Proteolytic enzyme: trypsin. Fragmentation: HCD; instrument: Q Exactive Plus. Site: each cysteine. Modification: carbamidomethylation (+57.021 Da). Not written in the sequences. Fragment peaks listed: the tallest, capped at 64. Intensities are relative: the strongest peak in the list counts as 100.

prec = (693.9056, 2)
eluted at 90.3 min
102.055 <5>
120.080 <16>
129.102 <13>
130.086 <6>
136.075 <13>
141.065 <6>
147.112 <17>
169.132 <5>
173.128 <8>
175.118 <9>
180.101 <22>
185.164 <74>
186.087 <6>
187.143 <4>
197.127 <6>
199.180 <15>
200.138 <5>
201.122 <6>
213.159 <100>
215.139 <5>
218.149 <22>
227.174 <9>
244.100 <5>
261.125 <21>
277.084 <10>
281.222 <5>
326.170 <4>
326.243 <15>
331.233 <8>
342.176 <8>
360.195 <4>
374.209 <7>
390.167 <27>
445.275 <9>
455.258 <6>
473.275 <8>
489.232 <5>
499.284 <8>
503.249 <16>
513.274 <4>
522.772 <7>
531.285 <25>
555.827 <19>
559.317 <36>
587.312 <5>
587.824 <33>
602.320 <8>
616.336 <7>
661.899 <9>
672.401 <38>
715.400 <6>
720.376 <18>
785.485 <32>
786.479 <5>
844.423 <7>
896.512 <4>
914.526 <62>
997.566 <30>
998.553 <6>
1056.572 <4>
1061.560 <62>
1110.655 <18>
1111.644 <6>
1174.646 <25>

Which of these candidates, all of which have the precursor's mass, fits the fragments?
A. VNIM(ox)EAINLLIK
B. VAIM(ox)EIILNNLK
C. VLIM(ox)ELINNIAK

Candidate C: VLIM(ox)ELINNIAK. Counting the matched b and y ions gives 1 for A, 1 for B and 18 for C.

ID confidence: 99%
Annotated peaks: 213.16 b2, 185.16 a2, 914.53 y8, 1061.56 y9, 672.40 y6, 559.32 y5, 587.82 y10(2+), 785.49 y7, 997.57 y9-64, 390.17 int(IM(ox)E), 531.29 y9(2+), 1174.65 y10, 218.15 y2, 261.13 int(IM(ox)), 555.83 y10-64(2+), 147.11 y1, 503.25 int(LIM(ox)E), 199.18 int(LI-28), 326.24 b3, 129.10 y1-18, 277.08 int(M(ox)E), 445.28 y4, 661.90 p-64(2+), 227.17 int(LI), 602.32 b5, 342.18 int(INN), 499.28 y9-64(2+), 331.23 y3, 473.28 b4, 374.21 int(LIM(ox)), 522.77 y9-17(2+), 455.26 int(LINN), 130.09 y1-17, 715.40 b6, 201.12 y2-17, 200.14 y2-18, 102.06 immonium E, 1056.57 b9, 896.51 y8-18